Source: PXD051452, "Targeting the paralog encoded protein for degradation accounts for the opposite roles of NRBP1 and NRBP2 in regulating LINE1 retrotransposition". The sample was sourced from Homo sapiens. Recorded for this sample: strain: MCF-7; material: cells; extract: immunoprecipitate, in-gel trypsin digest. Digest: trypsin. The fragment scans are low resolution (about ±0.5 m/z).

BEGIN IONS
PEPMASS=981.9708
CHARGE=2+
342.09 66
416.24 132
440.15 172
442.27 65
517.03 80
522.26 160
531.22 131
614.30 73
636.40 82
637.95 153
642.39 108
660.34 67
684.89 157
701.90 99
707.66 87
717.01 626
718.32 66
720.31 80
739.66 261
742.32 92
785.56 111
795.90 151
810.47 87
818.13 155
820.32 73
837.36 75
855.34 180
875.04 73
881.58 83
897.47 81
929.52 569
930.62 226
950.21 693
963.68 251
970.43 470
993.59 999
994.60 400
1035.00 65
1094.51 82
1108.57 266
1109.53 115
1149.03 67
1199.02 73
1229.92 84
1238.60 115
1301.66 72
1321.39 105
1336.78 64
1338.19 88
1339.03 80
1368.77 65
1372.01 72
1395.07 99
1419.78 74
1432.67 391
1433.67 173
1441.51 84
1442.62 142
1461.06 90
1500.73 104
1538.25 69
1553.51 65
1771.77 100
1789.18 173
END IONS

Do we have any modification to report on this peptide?
Yes, it carries oxidation on M13.

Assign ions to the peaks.
m/z 522.26: y4
m/z 636.40: y5
m/z 993.59: y8
m/z 1108.57: y9
m/z 1432.67: y12
m/z 717.01: y12(2+)
m/z 818.13: y14(2+)
m/z 416.24: b5
m/z 531.22: b6
m/z 742.32: b8
m/z 855.34: b9
m/z 970.43: b10
m/z 1441.51: b14
m/z 837.36: b9-18
m/z 1771.77: b17-17
m/z 994.60: y8+i
m/z 1109.53: y9+i
m/z 1433.67: y12+i

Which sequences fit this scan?
AAADSDPNLDPLM[+15.9949]NPHIR (confident)